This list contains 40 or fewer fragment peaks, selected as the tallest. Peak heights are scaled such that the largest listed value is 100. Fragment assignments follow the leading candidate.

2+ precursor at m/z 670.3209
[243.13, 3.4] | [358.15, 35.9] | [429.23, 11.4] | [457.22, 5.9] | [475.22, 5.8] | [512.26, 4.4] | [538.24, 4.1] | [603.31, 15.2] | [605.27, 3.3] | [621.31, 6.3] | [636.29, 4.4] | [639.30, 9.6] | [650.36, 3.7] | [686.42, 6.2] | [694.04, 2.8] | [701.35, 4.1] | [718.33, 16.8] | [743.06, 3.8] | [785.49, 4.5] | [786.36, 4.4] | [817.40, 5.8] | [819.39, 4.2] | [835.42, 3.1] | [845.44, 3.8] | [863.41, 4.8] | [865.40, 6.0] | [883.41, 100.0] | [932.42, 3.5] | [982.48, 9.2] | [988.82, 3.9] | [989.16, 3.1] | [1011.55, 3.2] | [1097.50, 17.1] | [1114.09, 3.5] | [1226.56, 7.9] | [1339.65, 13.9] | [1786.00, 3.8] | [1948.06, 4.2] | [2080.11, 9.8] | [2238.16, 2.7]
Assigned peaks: y4 538.24, y5 639.30, y6 786.36, y7 883.41, y8 982.48, y9 1097.50, y10 1226.56, b2 243.13, b3 358.15, b4 457.22, b6 701.35, y7-H2O 865.40, y10-NH3^2+ 605.27, a4 429.23, internal PFTE 475.22, internal PFTEK 603.31, internal PFTEKD 718.33
Peptide call: IEDVPFTEKDF
Match confidence: 99%
Formula: C62H90N12O21; Monoisotopic mass: 1338.6343 Da; Mass error: -5.3 ppm; Bond coverage: 7 of 10; Protein match: Ribonuclease kappa (RNASEK, Q6P5S7); Protein's organism: Homo sapiens; Neutral mass: 1338.627 Da; Stretches of unproven order: E8-F11

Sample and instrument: The sample was sourced from Homo sapiens. Sample details: material: pleural effusion cells; clinical group: epithelioid malignant pleural mesothelioma; extract: HLA class I peptides (W6/32 immunoprecipitation). The peptides were analyzed without enzymatic digestion. The measurements were made on Bruker Daltonics timsTOF series.